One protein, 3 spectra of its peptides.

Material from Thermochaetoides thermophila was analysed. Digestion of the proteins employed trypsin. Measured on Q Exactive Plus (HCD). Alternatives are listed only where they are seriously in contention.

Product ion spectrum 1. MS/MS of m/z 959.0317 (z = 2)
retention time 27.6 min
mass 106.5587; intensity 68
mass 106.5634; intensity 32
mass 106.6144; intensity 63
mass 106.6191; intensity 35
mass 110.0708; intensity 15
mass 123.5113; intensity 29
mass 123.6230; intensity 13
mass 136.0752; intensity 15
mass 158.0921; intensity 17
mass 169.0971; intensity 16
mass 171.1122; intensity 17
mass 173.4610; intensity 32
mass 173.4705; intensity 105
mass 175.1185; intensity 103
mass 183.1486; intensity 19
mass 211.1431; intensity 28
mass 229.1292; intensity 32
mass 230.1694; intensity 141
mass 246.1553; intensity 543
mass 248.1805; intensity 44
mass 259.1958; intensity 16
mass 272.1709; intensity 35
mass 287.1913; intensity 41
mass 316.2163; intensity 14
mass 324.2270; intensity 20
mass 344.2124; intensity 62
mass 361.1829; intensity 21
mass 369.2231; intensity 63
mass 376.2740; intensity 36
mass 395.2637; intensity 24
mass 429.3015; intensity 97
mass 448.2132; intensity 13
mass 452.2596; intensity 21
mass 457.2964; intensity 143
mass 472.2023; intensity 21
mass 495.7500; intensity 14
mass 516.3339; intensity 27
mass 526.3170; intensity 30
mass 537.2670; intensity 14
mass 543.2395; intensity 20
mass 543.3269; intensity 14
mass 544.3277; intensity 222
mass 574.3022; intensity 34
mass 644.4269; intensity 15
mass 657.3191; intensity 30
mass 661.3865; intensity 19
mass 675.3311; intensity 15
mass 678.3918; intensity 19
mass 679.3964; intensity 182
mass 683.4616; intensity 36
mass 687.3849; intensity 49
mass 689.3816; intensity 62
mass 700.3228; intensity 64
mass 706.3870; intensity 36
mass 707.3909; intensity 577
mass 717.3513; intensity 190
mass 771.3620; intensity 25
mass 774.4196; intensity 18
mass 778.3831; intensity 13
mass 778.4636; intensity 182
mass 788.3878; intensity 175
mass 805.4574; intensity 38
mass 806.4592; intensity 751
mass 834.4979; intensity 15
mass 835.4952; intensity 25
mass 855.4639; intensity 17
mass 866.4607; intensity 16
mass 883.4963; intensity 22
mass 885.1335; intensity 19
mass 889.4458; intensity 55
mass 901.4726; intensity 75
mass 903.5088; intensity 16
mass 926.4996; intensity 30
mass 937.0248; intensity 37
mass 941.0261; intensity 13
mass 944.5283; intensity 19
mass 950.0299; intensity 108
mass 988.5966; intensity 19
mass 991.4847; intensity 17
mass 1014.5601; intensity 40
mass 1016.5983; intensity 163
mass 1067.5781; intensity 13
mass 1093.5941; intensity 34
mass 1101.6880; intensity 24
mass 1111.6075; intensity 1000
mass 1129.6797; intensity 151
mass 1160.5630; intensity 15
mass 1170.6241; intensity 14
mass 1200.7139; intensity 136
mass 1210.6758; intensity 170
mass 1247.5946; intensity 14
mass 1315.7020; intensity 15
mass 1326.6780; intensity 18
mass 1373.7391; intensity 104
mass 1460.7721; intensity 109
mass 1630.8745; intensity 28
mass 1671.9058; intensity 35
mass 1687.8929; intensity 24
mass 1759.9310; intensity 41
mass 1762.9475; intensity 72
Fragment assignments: 136.0752 = imm. Y; 158.0921 = y1-17; 169.0971 = int(AP); 171.1122 = int(GL); 175.1185 = y1; 183.1486 = int(PL-28); 211.1431 = int(PL); 229.1292 = y2-17; 230.1694 = intact tag; 246.1553 = y2; 259.1958 = a1; 287.1913 = b1; 316.2163 = a2; 324.2270 = int(PLI); 344.2124 = b2; 361.1829 = y3; 395.2637 = int(PLIA); 429.3015 = a3; 448.2132 = y4; 457.2964 = b3; 472.2023 = int(PATSD); 516.3339 = a4; 526.3170 = b4-18; 543.2395 = int(PATSDA); 544.3277 = b4; 679.3964 = a5; 689.3816 = b5-18; 700.3228 = y7-17; 707.3909 = b5; 717.3513 = y7; 771.3620 = y8-17; 778.4636 = a6; 788.3878 = y8; 806.4592 = b6; 901.4726 = y9; 903.5088 = b7; 950.0299 = precursor-18^2; 988.5966 = a8; 1014.5601 = y10; 1016.5983 = b8; 1093.5941 = y11-18; 1101.6880 = a9; 1111.6075 = y11; 1129.6797 = b9; 1200.7139 = b10; 1210.6758 = y12; 1373.7391 = y13; 1460.7721 = y14; 1630.8745 = y16; 1671.9058 = b15
Best candidate: [+229.1629]-GGLSYVPLIAPATSDAR
Posterior probability: 0.99
Competing matches: none

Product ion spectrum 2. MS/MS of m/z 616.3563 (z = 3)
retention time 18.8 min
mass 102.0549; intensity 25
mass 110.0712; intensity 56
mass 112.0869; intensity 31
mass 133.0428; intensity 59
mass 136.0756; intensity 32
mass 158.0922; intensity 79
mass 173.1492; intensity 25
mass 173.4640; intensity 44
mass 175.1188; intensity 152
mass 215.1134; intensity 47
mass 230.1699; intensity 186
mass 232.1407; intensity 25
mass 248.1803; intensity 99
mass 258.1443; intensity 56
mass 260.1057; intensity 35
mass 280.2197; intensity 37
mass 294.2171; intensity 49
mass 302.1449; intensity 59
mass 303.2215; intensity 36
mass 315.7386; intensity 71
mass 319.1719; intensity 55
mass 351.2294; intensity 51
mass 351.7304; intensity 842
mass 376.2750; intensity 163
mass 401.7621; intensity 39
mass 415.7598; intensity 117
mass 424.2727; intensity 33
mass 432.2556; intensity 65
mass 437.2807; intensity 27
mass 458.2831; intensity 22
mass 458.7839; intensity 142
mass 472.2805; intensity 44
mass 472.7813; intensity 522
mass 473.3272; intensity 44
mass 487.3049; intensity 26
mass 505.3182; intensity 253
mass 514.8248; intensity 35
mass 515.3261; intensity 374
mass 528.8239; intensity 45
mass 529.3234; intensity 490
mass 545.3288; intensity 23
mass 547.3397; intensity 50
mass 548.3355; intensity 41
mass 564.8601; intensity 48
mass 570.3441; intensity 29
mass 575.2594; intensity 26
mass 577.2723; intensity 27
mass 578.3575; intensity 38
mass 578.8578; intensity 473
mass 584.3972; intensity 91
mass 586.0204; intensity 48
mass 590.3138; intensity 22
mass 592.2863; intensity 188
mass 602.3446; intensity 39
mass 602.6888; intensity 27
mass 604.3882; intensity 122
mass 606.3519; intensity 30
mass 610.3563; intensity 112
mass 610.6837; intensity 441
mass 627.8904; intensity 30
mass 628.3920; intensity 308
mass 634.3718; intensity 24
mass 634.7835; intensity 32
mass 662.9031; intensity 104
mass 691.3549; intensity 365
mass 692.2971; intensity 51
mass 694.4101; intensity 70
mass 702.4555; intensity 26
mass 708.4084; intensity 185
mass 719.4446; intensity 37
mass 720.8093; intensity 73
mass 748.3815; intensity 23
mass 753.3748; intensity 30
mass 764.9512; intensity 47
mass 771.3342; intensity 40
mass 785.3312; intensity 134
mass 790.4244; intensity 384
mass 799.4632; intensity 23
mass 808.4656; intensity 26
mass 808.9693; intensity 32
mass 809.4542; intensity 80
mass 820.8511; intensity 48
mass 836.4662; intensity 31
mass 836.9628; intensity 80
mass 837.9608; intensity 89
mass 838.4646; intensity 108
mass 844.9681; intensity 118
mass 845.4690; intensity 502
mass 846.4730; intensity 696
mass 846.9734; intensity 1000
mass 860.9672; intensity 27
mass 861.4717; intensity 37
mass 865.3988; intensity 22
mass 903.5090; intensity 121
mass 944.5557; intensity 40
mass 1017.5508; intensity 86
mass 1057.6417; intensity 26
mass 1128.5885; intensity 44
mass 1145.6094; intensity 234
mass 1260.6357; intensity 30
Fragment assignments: 112.0869 = imm. R-17; 133.0428 = imm. C(cam); 158.0922 = y1-17; 175.1188 = y1; 215.1134 = y2-17; 230.1699 = intact tag; 232.1407 = y2; 258.1443 = int(LSG); 260.1057 = int(VC[+57.0215]); 294.2171 = b1^2; 302.1449 = y3-17; 319.1719 = y3; 351.7304 = b2^2; 415.7598 = b3^2; 432.2556 = y4; 472.7813 = b4^2; 529.3234 = b5^2; 570.3441 = b6-17^2; 575.2594 = y5-17; 578.8578 = b6^2; 592.2863 = y5; 610.3563 = precursor-18^3; 610.6837 = precursor-17^3; 628.3920 = b7^2; 691.3549 = y6; 702.4555 = b2; 708.4084 = b8^2; 764.9512 = b9^2; 790.4244 = y7; 799.4632 = b10-18^2; 808.4656 = b10^2; 808.9693 = b10^2+i; 903.5090 = y8; 944.5557 = b4; 1017.5508 = y9; 1057.6417 = b5; 1128.5885 = y10-17; 1145.6094 = y10; 1260.6357 = y11
Best candidate: [+229.1629]-K[+229.1629]DQNIVVC[+57.0215]LSGR
Posterior probability: 0.99
Competing matches: none

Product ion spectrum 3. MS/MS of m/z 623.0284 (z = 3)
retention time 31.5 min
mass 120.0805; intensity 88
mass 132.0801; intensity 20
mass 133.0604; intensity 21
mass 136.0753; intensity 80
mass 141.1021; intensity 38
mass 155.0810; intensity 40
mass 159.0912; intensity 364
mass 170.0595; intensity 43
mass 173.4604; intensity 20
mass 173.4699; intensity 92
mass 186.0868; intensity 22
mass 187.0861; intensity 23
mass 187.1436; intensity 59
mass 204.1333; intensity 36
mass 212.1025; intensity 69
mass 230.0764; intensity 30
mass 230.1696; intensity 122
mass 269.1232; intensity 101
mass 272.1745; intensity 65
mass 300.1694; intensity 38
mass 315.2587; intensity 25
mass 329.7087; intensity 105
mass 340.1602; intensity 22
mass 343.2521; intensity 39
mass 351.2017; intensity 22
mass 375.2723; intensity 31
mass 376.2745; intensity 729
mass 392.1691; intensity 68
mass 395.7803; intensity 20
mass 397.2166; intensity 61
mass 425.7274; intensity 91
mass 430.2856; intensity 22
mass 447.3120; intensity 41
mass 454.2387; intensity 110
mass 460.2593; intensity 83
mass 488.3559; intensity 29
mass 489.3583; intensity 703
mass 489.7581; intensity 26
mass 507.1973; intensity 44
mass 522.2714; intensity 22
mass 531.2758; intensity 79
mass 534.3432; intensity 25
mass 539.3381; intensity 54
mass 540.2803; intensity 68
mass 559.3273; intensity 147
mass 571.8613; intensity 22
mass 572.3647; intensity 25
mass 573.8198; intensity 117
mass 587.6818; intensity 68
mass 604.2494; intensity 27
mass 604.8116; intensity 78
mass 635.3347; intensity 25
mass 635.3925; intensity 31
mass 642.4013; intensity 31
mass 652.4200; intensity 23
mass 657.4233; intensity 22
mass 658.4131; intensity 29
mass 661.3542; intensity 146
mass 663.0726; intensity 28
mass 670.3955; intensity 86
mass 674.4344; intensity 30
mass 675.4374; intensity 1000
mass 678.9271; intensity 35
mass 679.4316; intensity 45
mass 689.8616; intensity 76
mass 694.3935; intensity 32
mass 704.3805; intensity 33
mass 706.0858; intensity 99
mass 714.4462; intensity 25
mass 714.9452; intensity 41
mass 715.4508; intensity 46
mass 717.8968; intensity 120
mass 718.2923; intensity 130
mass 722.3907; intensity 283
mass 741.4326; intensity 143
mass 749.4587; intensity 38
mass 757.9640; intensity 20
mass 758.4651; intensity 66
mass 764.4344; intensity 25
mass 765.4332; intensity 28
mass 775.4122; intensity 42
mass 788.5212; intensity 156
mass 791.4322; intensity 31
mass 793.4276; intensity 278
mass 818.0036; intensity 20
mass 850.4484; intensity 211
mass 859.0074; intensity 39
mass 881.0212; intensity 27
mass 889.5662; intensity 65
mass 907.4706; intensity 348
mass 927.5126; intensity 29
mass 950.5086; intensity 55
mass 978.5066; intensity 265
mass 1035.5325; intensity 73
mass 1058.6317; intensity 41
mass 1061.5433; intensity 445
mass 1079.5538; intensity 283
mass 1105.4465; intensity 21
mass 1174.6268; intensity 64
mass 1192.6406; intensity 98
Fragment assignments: 136.0753 = imm. Y; 159.0912 = imm. W; 186.0868 = int(AGG); 230.1696 = intact tag; 272.1745 = int(IW-28); 300.1694 = int(IW); 315.2587 = a1; 329.7087 = y3-17^2; 343.2521 = b1; 376.2745 = y1; 430.2856 = b2; 489.3583 = y2; 559.3273 = b3; 657.4233 = y3-18; 658.4131 = y3-17; 675.4374 = y3; 694.3935 = a4; 704.3805 = b4-18; 722.3907 = b4; 765.4332 = a5; 775.4122 = b5-18; 788.5212 = y4; 793.4276 = b5; 850.4484 = b6; 889.5662 = y5; 907.4706 = b7; 950.5086 = a8; 978.5066 = b8; 1061.5433 = b9-18; 1079.5538 = b9; 1174.6268 = b10-18; 1192.6406 = b10
Best candidate: [+229.1629]-LSEYAGGATIWLK[+229.1629]
Posterior probability: 0.99
Competing matches: none

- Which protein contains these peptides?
  Tryptophan synthase (CTHT_0000630, G0RYU7, Chaetomium thermophilum).

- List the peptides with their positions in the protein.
  GGLSYVPLIAPATSDAR (146-162), LSEYAGGATIWLK (365-377), KDQNIVVCLSGR (668-679).

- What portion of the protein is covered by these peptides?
  Residues covered: 42; residues in the protein: 704; coverage: 6%.